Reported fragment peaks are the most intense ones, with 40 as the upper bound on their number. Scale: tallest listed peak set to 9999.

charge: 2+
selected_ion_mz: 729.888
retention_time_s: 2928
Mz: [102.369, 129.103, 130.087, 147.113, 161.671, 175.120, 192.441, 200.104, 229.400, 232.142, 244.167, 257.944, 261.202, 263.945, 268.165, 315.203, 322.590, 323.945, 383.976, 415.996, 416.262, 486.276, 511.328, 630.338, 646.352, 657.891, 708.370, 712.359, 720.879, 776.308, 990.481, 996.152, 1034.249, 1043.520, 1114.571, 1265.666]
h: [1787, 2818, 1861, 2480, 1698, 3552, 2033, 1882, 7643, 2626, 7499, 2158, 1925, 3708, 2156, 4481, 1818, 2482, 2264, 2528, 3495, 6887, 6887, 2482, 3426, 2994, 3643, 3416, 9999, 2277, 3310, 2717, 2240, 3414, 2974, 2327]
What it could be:
  AQRLSQETEALGR	99%
Formula: C59H103N21O22
Theoretical neutral mass: 1457.7587 Da
Cleavages seen: 6 of 12
Protein match: Nucleobindin-1 (Nucb1, Q02819)
Location: 364-376
Precursor neutral mass: 1457.761 Da
Residues whose order the peaks leave open: A1-Q2, R3-L4, S5-E7, T8-E9, A10-L11
Interpreted peaks:
| m/z | ion |
|---|---|
| 175.120 | y1 |
| 200.104 | b2 |
| 232.142 | y2 |
| 416.262 | y4 |
| 630.338 | y11(2+) |
| 646.352 | y6 |
| 720.879 | parent-18(2+) |
| 990.481 | y9 |
| 1043.520 | b9 |

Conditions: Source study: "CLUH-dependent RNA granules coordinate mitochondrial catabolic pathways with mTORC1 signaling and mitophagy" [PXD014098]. Sample from Mus musculus. Experimental condition: material: primary hepatocytes; genotype: liver-specific Cluh knockout. Enzyme: trypsin. The measurements used Q Exactive as the mass spectrometer and HCD for fragmentation.